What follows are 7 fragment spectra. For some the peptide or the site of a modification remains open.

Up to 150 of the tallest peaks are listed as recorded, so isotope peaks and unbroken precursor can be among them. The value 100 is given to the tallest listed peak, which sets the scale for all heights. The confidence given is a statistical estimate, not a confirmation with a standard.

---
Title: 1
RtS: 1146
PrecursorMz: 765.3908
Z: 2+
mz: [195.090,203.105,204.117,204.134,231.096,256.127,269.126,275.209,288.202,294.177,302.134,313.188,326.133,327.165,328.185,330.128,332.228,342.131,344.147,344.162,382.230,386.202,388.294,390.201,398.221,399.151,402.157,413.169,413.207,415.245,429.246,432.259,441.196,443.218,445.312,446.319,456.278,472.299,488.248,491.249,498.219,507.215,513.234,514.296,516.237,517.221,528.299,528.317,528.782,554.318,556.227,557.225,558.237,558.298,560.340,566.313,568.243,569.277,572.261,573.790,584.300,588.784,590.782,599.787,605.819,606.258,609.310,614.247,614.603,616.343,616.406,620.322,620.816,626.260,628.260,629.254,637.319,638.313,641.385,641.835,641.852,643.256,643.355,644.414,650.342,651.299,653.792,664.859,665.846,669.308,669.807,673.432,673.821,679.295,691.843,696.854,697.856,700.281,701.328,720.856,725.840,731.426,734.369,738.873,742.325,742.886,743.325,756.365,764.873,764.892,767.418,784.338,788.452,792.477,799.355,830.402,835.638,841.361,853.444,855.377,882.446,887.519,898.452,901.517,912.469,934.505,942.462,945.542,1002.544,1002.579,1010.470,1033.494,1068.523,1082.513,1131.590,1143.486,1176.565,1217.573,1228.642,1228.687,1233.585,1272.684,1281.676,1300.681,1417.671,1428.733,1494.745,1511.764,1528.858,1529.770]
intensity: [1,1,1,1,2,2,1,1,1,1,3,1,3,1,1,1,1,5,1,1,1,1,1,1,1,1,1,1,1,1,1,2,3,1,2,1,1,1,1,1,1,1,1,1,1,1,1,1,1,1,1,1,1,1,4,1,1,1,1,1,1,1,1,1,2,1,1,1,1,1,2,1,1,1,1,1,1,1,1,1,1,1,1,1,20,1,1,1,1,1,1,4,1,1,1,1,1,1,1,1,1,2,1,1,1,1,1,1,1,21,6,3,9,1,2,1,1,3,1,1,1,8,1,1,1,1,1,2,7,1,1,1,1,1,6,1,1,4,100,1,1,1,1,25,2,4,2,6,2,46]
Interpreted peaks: y2 +K(cam)K = 332.23; y3 +L = 445.31; y4 +D = 560.34; y6 +DL = 788.45; y7 +V = 887.52; y8 +D = 1002.54; y9 +E = 1131.59; y10 +P = 1228.64; y11++ +A = 650.34; y12 +E = 1428.73; b2 +TE = 231.10; b3 +A = 302.13; b6 +PED = 643.26; b7 +V = 742.33; y10-H2O++ = 605.82; y11-H2O = 1281.68; y11-NH3++ = 641.84; a2 = 203.11; p = 1529.77; internal-EDV-H2O = 326.13; internal-VDL = 328.19; internal-DVD = 330.13; internal-PED = 342.13; internal-EDV = 344.15; internal-APED = 413.17; internal-PEDV = 441.20; internal-PEDVD = 556.23; internal-PEDVDL = 669.31; b7 M+1 = 743.33
Putative peptide: TEAPEDVDLDLK(cam)K, likely, 70% or TEAPEDVDLDLKK(cam), long shot, 5%
Same sequence; the site is what is uncertain.

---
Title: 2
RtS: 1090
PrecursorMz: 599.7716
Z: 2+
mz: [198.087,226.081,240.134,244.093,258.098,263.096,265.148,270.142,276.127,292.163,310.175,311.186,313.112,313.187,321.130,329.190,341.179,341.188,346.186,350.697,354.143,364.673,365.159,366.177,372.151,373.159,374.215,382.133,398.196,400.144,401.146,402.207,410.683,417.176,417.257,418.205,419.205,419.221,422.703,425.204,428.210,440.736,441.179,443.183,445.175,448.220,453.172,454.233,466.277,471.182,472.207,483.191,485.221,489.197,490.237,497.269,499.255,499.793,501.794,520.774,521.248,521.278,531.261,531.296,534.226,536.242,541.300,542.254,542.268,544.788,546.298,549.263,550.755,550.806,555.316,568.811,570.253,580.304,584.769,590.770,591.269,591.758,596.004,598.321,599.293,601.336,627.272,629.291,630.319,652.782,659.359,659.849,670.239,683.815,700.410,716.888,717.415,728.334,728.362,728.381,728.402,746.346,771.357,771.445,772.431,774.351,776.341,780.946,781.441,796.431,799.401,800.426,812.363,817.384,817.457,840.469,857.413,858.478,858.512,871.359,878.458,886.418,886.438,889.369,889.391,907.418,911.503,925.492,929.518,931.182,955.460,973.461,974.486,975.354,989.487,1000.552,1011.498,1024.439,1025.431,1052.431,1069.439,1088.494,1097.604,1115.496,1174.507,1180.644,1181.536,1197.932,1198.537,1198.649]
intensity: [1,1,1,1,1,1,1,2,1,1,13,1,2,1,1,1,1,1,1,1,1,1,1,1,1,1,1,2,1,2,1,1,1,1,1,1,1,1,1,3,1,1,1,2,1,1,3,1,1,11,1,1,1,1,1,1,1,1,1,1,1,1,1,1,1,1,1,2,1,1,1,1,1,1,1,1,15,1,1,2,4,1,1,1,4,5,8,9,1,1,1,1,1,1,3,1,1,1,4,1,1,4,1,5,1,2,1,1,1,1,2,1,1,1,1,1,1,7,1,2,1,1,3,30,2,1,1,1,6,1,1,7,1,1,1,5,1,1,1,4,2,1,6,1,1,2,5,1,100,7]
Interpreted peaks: y2 +YK = 310.18; y3 +D = 425.20; y5 +GF = 629.29; y6 +V = 728.36; y7 +A = 799.40; y8 +S = 886.44; y9 +S = 973.46; b2 +QD(-h2o) = 226.08; b3 +S = 313.11; b4 +S = 400.14; b5 +A = 471.18; b6 +V = 570.25; b7 +G = 627.27; b8 +F = 774.35; b9 +D = 889.37; b10 +Y = 1052.43; y2-H2O = 292.16; y9-H2O = 955.46; b4-H2O = 382.13; b5-H2O = 453.17; b9-H2O = 871.36; a2 = 198.09; a4 = 372.15; a6 = 542.25; a8 = 746.35; a10 = 1024.44; p-H2O++ = 590.77; p = 1198.54; internal-GFDY = 483.19; b4 M+1 = 401.15
Putative peptide: QD(-h2o)SSAVGFDYK, very likely, 85%
Protein match: Src substrate cortactin (Cttn, Q60598) | Residues the ladder does not order: Q1-D2

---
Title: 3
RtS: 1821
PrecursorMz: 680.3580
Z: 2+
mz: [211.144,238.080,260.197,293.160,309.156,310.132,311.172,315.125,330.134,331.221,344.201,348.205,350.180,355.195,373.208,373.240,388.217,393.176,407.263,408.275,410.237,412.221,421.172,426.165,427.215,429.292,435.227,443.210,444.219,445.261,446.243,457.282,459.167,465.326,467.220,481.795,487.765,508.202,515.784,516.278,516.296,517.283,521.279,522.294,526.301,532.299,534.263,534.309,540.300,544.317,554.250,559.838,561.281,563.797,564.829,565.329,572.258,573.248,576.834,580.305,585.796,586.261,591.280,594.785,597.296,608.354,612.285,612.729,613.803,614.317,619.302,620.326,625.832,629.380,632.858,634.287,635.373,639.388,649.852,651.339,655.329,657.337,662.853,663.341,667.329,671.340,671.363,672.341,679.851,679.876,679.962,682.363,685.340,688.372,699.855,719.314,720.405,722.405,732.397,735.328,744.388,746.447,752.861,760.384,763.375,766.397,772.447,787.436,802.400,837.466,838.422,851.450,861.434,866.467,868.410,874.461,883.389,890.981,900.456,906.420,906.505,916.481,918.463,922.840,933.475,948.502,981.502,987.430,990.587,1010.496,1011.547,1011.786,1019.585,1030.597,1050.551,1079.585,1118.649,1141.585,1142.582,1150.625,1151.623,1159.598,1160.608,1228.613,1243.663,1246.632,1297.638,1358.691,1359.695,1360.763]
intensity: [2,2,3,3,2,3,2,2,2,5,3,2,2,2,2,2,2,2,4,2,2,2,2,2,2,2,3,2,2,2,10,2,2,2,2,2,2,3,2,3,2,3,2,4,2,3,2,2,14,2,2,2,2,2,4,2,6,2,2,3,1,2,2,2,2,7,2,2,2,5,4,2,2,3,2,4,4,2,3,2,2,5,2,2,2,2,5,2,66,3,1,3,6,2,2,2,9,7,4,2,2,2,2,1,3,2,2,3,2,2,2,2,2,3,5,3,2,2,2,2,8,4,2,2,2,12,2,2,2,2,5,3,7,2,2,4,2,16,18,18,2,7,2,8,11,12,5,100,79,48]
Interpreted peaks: y2 +LK = 260.20; y3 +F = 407.26; y4 +D = 522.29; y5 +L = 635.37; y6 +S = 722.41; y7 +E = 851.45; y8 +P = 948.50; y9++ +T(-h2o) = 516.28; y10 +Q = 1159.60; y10++ = 580.31; y11 +S = 1246.63; b4 = 412.22; b8 = 838.42; y10-H2O = 1141.59; y10-NH3 = 1142.58; y11-H2O = 1228.61; b3-H2O = 311.17; p-H2O++ = 671.36; internal-QT(-h2o)P = 309.16; internal-PESL = 427.22; y10 M+1 = 1160.61
Putative peptide: LSQT(-h2o)PESLDFLK, likely, 80%

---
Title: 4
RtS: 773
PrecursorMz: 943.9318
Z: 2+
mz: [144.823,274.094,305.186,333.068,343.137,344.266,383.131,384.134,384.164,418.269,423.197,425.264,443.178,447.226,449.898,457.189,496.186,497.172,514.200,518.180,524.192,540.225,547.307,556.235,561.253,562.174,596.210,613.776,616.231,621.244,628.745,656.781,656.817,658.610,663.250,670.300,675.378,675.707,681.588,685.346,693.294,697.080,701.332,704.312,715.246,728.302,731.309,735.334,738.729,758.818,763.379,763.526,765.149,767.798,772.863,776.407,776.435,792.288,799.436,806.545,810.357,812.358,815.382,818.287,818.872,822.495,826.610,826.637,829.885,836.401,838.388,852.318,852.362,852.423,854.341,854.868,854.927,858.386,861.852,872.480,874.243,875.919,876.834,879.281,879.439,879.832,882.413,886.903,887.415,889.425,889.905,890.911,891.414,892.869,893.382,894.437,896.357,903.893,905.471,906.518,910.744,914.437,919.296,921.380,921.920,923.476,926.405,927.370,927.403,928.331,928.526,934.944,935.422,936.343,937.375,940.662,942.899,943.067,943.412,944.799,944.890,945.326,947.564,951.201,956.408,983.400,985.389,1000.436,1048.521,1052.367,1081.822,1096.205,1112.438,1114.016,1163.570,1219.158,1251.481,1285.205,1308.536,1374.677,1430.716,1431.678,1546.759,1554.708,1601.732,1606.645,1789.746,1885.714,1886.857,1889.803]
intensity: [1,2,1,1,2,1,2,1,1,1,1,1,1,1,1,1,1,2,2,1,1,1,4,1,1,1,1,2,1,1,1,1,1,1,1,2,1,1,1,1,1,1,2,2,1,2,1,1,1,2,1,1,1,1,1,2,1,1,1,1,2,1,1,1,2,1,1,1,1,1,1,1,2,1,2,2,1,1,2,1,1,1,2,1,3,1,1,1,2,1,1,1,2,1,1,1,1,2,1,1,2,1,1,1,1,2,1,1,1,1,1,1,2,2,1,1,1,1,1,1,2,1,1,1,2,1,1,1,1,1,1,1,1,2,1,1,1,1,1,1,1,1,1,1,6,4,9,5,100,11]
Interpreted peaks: y3 +ASK = 305.19; y4 +L = 418.27; y5 +E = 547.31; y6 +Q = 675.38; y7 +T = 776.41; y8 +E = 905.47; y16++ = 772.86; y17 +G = 1601.73; y18++ +G = 829.89; y19++ +G = 858.39; y20++ +G = 886.90; b5 = 343.14; b8 +GGG = 514.20; b12 = 854.34; y15-H2O++ = 735.33; b8-H2O = 496.19; p-NH3++ = 935.42; p = 1886.86
Putative peptide: (cam)-GGGGGGGGPGGEQETQELASK, long shot, 30%

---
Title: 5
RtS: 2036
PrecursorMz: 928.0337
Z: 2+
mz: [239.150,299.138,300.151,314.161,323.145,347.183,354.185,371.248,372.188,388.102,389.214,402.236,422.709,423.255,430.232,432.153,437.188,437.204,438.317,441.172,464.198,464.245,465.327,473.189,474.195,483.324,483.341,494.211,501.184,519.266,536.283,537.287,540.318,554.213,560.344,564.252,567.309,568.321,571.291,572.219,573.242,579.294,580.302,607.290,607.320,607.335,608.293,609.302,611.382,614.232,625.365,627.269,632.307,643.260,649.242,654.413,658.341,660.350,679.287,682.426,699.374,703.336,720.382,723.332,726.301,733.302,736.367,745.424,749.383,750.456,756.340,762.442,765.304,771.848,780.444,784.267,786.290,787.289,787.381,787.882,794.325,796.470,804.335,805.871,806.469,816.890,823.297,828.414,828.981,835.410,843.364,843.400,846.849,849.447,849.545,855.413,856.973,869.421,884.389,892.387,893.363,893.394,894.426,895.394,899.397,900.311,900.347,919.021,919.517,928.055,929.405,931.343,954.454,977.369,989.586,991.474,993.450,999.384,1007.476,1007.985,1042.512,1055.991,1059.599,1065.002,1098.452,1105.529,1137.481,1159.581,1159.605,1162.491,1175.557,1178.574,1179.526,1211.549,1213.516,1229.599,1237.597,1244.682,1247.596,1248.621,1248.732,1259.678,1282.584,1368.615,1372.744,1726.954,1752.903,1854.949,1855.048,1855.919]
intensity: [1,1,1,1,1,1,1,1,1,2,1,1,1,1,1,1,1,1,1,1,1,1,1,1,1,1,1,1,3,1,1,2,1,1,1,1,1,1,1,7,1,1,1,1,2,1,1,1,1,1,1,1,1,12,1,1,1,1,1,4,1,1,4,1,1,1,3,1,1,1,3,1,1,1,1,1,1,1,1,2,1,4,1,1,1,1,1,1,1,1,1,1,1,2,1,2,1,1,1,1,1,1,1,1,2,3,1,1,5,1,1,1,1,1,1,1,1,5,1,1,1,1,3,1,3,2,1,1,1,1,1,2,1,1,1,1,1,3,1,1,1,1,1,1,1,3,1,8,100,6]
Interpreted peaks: y4 = 389.21; y5 +F = 536.28; y6 +A = 607.32; y7 +E = 736.37; y8 +L = 849.45; y10 +PI = 1059.60; y12 +AN = 1244.68; y13 +Q = 1372.74; y16 +QLL = 1726.95; b4 = 483.32; b5 +Q = 611.38; b6 +A = 682.43; b7 +N = 796.47; b10++ +PIL = 560.34; b11 +E = 1248.73; b14++ +AFG = 762.44; y4-NH3 = 372.19; y5-NH3 = 519.27; b2-H2O = 239.15; b4-H2O = 465.33; b9-NH3 = 989.59; p-H2O++ = 919.02; p-NH3++ = 919.52; p = 1855.05
Putative peptide: KQLLQANPILEAFGNAK, very likely, 90%
Protein match: Myosin-11 (Myh11, O08638) | Termini: one end was not made by the enzyme | Residues the ladder does not order: Q2-L4, P8-I9, N15-K17

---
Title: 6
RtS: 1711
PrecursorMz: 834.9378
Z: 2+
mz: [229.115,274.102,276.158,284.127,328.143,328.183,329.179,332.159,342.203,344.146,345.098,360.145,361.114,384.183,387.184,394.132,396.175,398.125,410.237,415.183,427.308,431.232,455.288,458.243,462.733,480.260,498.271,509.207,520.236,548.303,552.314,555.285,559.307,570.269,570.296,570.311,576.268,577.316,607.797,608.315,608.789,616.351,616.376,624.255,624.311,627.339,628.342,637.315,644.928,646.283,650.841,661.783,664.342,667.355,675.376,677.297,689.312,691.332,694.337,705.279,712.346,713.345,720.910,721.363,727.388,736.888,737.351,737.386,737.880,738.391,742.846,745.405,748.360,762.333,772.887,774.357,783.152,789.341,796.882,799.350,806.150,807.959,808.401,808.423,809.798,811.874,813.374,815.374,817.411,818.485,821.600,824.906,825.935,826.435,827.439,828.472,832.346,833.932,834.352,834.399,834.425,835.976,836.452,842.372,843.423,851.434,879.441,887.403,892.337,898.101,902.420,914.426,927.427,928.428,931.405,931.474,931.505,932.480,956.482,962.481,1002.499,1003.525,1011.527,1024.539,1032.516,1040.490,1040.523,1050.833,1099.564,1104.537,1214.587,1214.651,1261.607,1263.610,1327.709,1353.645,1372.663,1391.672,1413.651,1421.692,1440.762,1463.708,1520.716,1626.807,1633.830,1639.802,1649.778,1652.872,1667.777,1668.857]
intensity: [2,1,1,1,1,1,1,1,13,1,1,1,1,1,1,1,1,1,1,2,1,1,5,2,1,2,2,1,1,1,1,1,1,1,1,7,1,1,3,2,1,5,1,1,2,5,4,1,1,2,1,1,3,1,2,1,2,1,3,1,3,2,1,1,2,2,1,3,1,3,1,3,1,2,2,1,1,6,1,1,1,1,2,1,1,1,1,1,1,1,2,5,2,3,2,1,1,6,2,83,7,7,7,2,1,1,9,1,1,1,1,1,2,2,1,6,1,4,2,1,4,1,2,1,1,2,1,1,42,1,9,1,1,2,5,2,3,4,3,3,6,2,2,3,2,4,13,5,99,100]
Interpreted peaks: y3 +QQR = 431.23; y4 +K(cam) = 616.35; y5 +E = 745.41; y6 +W = 931.47; y7 +A = 1002.50; y8 +P = 1099.56; y9 +D = 1214.59; y9++ = 607.80; y10++ +L = 664.34; y11 +L = 1440.76; b2 +DL = 229.12; b3 +L = 342.20; b4 +L = 455.29; b5 +D = 570.31; b6 +P = 667.36; y5-H2O = 727.39; b5-H2O = 552.31; p-H2O++ = 825.94; p-NH3++ = 826.44; p = 1668.86; y6 M+1 = 932.48
Putative peptide: DLLLDPAWEK(cam)QQR, likely, 75%

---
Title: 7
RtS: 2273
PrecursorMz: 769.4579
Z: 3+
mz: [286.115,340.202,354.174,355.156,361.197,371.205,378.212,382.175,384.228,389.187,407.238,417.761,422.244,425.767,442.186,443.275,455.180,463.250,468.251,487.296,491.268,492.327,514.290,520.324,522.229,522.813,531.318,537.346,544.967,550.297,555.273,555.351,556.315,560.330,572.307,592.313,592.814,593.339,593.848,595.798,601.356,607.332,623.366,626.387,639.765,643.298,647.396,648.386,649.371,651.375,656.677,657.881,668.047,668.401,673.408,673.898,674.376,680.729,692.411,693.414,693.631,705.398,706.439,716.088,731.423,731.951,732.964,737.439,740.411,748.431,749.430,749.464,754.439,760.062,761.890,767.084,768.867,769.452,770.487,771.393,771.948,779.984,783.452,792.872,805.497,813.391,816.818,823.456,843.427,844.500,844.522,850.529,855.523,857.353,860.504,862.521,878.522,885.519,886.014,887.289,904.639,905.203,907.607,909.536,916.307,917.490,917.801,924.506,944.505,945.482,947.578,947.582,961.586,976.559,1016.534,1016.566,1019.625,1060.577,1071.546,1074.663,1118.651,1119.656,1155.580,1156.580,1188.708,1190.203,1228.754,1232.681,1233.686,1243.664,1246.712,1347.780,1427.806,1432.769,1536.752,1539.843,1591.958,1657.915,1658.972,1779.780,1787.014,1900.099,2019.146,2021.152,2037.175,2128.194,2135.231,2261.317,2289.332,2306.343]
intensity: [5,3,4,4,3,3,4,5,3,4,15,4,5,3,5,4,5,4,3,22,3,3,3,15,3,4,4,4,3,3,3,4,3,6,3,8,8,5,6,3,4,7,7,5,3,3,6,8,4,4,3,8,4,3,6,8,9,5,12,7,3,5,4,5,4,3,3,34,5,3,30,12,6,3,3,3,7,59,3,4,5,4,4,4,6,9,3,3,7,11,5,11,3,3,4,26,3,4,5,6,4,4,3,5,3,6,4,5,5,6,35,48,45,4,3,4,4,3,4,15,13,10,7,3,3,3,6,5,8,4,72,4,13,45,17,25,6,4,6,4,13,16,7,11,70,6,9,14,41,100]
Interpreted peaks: y4 = 487.30; y6 +LH = 737.44; y7 +L = 850.53; y7++ = 425.77; y8 +P = 947.58; y9++ +N = 531.32; y10 +G = 1118.65; y11 +N = 1232.68; y15 = 1658.97; y16 +Q = 1787.01; y17 +L = 1900.10; b3 +LVH(cam) = 407.24; b4 +L = 520.32; b5 +Q = 648.39; b6 +T = 749.43; b7 +L = 862.52; b8 +V = 961.59; b9 +L = 1074.66; b10 +N = 1188.71; b11++ +G = 623.37; b18 = 2019.15; y5-NH3 = 607.33; y13-NH3 = 1427.81; y16-NH3++ = 885.52; b6-H2O = 731.42; b7-H2O = 844.50; a4 = 492.33; p+++ = 769.45; p = 2306.34; internal-NGN = 286.12; y16-NH3++ M+1 = 886.01; y10 M+1 = 1119.66; y11 M+1 = 1233.69
Putative peptide: LVH(cam)LQTLVLNGNPLLHAQLR, toss-up, 50% or (cam)-LVHLQTLVLNGNPLLHAQLR, long shot, 20%
Same sequence; the site is what is uncertain.

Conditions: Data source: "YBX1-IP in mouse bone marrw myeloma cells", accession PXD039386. The sample under study is from Mus musculus. Proteins interacting with YBX1 were immunoprecipitated from total lysate of mouse bone marrow myeloma cells using a YBX1 antibody and identified by mass spectrometry. Sample conditions: material: bone marrow myeloma cells; treatment: immunoprecipitation with anti-YBX1 antibody; extract: YBX1 immunoprecipitate, in-gel trypsin digest. Proteins were subjected to digestion with trypsin. Mass spectrometer Q Exactive HF, fragmentation CID.